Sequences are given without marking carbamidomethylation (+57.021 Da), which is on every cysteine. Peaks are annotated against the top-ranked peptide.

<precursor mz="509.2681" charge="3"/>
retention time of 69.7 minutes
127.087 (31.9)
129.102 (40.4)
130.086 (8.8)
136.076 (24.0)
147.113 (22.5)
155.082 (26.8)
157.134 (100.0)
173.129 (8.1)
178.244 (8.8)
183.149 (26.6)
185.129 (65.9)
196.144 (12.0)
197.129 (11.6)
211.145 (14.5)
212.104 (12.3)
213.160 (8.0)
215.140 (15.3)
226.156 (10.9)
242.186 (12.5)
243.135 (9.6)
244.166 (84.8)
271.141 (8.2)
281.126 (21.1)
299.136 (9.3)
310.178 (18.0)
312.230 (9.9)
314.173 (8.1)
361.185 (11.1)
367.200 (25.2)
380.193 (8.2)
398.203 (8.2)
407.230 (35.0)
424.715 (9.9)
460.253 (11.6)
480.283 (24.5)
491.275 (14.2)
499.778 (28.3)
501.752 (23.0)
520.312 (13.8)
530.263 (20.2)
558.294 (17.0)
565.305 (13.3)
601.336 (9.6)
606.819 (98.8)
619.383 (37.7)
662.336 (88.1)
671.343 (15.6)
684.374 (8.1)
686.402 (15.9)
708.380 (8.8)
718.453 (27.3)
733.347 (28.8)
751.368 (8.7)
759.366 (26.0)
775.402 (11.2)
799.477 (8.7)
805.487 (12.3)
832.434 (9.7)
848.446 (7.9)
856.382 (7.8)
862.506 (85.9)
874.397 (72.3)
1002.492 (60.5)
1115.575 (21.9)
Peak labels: 147.113 is y1 +K | 310.178 is y2 +Y | 367.200 is y3 +G | 530.263 is y4 +Y | 759.366 is y6 +TQ | 380.193 is y6 2+ | 874.397 is y7 +D | 1002.492 is y8 +K | 501.752 is y8 2+ | 1115.575 is y9 +L | 558.294 is y9 2+ | 606.819 is y10 2+ +P | 671.343 is y11 2+ +E | 185.129 is b2 +AL | 314.173 is b3 +E | 129.102 is y1-H2O | 130.086 is y1-NH3 | 856.382 is y7-H2O | 662.336 is y11-H2O 2+ | 157.134 is a2 | 183.149 is int PL-CO | 211.145 is int PL | 215.140 is int LE-CO | 242.186 is int LK | 243.135 is int LE | 136.076 is Imm-Y
Interpretation: ALEPLKDTQYGYK, probability 0.99
Modified residues: none | Precursor error: +0.0 ppm | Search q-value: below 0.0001 | Protein: Delta(12) fatty acid desaturase fat-2 (fat-2, G5EGA5) | Protein positions: 320-332 | Species: Caenorhabditis elegans | Neutral mass: 1524.782 Da
Probable second peptide in the scan: GPGSVVLYPK, charge 2, m/z 508.79; its peaks: 155.082 is b2 | 212.104 is b3 | 244.166 is y2 | 299.136 is b4 | 398.203 is b5 | 407.230 is y3 | 520.312 is y4 | 619.383 is y5 | 718.453 is y6 | 805.487 is y7 | 862.506 is y8

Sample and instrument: Species of origin: Caenorhabditis elegans. About 1,500 worms per replicate were lysed with SDS/guanidinium buffer, sonicated with glass beads, reduced, alkylated and digested by SP3. Label-free DDA HCD nanoLC-MS/MS used a 2 h gradient on a 50 cm C18 column with an Orbitrap Fusion Lumos. Sample details: material: whole body; genotype: wild type; treatment: Escherichia coli OP50 (control); time: 12 h post L4 (young adult); medium: peptone-free medium plates. The peptides result from digestion with trypsin. Spectra were recorded on Orbitrap Fusion Lumos using HCD fragmentation.